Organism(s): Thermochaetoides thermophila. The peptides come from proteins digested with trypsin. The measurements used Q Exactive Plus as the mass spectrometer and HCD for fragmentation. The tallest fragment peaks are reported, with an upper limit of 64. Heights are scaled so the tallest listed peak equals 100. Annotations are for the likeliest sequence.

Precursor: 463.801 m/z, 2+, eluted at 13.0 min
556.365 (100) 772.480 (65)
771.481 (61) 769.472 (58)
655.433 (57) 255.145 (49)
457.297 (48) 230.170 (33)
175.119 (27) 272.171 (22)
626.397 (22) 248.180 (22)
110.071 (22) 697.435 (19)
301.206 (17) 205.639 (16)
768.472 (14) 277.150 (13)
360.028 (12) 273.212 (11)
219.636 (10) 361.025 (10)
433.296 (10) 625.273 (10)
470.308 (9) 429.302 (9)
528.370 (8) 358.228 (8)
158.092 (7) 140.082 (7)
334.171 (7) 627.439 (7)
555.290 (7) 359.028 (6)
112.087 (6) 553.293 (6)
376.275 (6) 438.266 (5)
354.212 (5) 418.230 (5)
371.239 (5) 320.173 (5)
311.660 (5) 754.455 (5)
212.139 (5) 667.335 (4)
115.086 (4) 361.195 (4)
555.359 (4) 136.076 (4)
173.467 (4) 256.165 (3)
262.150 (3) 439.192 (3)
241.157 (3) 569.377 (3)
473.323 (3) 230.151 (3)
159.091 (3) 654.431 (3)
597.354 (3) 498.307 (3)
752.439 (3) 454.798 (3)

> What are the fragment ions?
112.087 [R-NH3 immonium], 158.092 [y1-NH3], 175.119 [y1], 230.170 [cleaved tag], 255.145 [y2-NH3], 256.165 [GVV internal], 272.171 [y2], 273.212 [a1], 301.206 [b1], 354.212 [y3-NH3], 358.228 [b2], 371.239 [y3], 429.302 [a3], 454.798 [precursor-H2O++], 457.297 [b3], 470.308 [y4], 528.370 [a4], 556.365 [b4], 569.377 [y5], 626.397 [y6], 627.439 [a5], 655.433 [b5]

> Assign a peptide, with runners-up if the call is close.
(+229.16)-AGVVVPR
P(correct): 0.99
Other candidates: -

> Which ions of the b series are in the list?
b1, b2, b3, b4 and b5.

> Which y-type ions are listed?
y1, y2, y3, y4, y5 and y6.

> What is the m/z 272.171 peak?
For m/z 272.171, the assignment is y2: the last 2 residues (PR), charge 1+.

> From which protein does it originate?
NADH-ubiquinone oxidoreductase 78 kDa subunit, mitochondrial (CTHT_0005960, G0RYA1, Chaetomium thermophilum), residues 65 to 71.